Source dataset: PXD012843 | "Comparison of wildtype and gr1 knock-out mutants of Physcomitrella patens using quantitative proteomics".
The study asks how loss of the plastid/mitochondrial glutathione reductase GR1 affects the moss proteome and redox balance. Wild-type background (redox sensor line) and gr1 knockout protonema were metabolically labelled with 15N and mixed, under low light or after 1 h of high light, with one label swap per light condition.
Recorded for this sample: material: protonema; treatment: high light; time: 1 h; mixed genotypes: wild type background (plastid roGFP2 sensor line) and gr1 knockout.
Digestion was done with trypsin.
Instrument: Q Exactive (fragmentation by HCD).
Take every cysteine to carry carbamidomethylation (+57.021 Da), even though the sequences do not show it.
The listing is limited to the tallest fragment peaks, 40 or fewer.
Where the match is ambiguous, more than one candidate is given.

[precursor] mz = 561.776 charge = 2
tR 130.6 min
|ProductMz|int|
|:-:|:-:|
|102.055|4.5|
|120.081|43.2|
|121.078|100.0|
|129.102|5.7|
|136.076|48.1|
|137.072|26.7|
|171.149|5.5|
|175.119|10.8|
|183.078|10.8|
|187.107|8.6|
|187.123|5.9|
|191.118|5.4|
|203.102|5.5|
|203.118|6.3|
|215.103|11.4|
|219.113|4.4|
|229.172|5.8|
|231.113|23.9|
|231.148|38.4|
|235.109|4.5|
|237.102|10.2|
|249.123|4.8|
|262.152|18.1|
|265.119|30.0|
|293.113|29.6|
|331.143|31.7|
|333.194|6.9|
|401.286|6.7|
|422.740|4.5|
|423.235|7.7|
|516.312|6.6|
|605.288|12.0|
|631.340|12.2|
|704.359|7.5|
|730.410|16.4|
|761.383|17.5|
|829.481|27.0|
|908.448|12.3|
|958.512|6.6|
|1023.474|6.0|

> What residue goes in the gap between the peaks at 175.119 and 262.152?
They sit 87.033 apart, and that matches serine (S) (residue mass 87.032).

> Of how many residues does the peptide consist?
Peptide length = 10 residues.

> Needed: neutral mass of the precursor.
First m/z − 1.00728, then × 2: 1121.537 Da.

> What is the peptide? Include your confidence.
VDFGVDLDSR
Chance of being right: 0.99

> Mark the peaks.
- y1, 175.12
- y2, 262.15
- y5, 605.29
- y6, 704.36
- y7, 761.38
- y8, 908.45
- y9, 1023.47
- b2, 215.10
- a2, 187.11
- imm F, 120.08

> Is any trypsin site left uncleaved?
No site was missed.

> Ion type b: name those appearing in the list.
b2.